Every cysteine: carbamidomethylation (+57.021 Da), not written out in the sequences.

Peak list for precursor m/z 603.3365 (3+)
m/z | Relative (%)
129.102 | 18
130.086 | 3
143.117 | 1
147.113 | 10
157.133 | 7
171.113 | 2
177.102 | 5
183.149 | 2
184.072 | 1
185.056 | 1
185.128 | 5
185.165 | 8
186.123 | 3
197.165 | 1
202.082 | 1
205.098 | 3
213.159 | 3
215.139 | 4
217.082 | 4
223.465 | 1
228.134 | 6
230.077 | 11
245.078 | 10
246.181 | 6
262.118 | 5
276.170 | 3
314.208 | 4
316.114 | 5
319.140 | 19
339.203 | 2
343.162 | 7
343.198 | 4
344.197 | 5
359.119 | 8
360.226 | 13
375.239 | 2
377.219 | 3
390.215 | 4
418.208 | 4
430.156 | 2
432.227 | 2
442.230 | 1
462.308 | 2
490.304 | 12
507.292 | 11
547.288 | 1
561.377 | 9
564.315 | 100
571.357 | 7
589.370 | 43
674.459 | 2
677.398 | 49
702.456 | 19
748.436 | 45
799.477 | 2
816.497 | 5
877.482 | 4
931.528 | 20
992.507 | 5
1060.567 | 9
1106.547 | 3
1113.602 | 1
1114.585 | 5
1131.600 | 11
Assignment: KFTIVINDEALGFNVK
Probability: 99%
Modified residues: none
Calculated monoisotopic mass: 1806.9880 Da
Mass error: -0.2 ppm
Intensity explained: 96%
Bond coverage: 14 of 15
Protein: Putative transcriptional regulator, AsnC family (NVIE_024360, A0A060HT92)
Position in protein: 52-67
Taxon: Nitrososphaera viennensis
Measured neutral mass: 1806.988 Da
Peak labels:
mz,ion
129.102,y1-H2O
130.086,y1-NH3
143.117,LG-CO internal
147.113,y1
157.133,AL-CO internal
171.113,LG internal
177.102,GF-CO internal
185.128,AL internal
185.165,IV-CO internal
202.082,ND-CO internal
205.098,GF internal
213.159,IV internal
215.139,TI internal
217.082,DE-CO internal
228.134,IN internal
230.077,ND internal
245.078,DE internal
246.181,y2
262.118,FN internal
276.170,b2
314.208,TIV internal
316.114,DEA internal
319.140,GFN internal
339.203,y6^2
343.162,IND internal
343.198,y3-NH3
359.119,NDE internal
360.226,y3
377.219,b3
418.208,GFNV internal
430.156,NDEA internal
432.227,LGFN internal
442.230,VIND internal
462.308,a4
490.304,b4
507.292,y4
547.288,y5-NH3
561.377,a5
564.315,y5
571.357,b5-H2O
589.370,b5
674.459,a6
677.398,y6
702.456,b6
748.436,y7
799.477,b7-NH3
816.497,b7
877.482,y8
931.528,b8
992.507,y9
1060.567,b9
1106.547,y10
1113.602,b10-H2O
1114.585,b10-NH3
1131.600,b10

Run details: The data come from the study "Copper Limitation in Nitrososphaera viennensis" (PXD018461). The material is from Nitrososphaera viennensis EN76. Experimental condition: strain: EN76; material: cells; treatment: copper limitation (TETA chelator); time: 13 days; extract: TRIzol protein extract. Proteolytic enzyme: trypsin. The spectra were recorded on Q Exactive Plus. Peaks come from MaxQuant's processed lists, in which most multiply charged fragments are given as 1+.